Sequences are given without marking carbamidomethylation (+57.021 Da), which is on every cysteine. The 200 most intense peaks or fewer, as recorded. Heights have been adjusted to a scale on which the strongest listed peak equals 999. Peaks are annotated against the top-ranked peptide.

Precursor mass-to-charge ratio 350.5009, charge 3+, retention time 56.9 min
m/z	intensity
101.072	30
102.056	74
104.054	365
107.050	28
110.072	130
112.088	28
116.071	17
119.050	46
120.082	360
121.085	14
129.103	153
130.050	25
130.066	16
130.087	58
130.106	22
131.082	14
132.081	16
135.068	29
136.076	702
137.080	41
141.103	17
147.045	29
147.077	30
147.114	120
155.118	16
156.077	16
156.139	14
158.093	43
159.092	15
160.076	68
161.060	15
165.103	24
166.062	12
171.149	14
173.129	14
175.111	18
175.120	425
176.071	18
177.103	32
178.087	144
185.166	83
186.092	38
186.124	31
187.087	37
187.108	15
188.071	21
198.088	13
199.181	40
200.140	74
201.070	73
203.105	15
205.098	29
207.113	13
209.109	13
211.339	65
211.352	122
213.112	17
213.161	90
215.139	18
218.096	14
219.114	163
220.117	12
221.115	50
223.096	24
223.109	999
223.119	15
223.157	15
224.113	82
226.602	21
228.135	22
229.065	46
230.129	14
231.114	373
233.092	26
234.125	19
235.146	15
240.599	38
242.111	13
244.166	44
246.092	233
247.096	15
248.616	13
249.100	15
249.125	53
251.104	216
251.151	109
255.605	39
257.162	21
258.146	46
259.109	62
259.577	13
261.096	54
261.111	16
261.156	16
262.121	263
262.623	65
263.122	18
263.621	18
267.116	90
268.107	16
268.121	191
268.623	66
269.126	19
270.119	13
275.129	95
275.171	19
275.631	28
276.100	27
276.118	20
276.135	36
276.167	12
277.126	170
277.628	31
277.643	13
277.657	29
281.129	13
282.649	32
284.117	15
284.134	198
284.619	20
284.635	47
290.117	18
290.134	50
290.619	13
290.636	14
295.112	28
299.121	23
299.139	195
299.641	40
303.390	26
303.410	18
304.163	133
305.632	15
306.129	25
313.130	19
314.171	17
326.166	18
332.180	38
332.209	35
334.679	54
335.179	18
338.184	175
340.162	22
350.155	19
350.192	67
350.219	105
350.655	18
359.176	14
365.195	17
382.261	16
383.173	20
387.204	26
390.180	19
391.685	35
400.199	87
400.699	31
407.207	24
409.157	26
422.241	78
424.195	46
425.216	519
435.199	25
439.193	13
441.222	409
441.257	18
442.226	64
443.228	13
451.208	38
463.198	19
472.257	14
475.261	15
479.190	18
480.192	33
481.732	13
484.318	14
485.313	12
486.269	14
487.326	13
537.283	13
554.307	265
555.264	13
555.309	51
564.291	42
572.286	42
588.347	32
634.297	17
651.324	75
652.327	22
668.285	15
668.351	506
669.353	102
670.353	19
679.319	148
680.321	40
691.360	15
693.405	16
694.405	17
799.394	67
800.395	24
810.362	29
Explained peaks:
y1	175.120
y2	304.163
y3	441.222
y3++	221.115
y4	554.307
y4++	277.657
y5	668.351
y5++	334.679
y6	799.394
y6++	400.199
y7++	481.732
b2	251.104
y1-NH3	158.093
y3-NH3	424.195
y4-NH3	537.283
y5-NH3	651.324
y5-NH3++	326.166
y6-NH3++	391.685
b2-H2O	233.092
a2	223.109
int(NI-CO)	200.140
int(MN-CO)	218.096
int(IH-CO)	223.157
int(NI)	228.135
int(MN)	246.092
int(IH)	251.151
int(YM-CO)	267.116
int(YM)	295.112
int(MNI)	359.176
int(NIH)	365.195
int(YMN)	409.157
imm. E	102.056
imm. M	104.054
imm. H	110.072
imm. R-NH3	112.088
imm. Y	136.076
imm. Y 13C	137.080
a2 13C	224.113
int(MN) 13C	247.096
y5++ 13C	335.179
y6++ 13C	400.699
y3 13C	442.226
y3 13C2	443.228
y4 13C	555.309
y5-NH3 13C	652.327
y5 13C	669.353
y5 13C2	670.353
y6 13C	800.395
Proposed peptide: SYMNIHER
Est. probability: 99%
Modifications: none | Elemental formula: C44H68N14O14S | Mass error: +4.6 ppm | Matched intensity: 46% | Backbone bonds with an ion: 7 of 7 | Organism: Drosophila melanogaster | Order not shown by the fragments: none

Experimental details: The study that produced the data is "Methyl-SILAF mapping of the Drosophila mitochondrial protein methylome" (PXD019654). The sample was prepared from Drosophila melanogaster. The digest was prepared with trypsin. How were the ions fragmented? By HCD.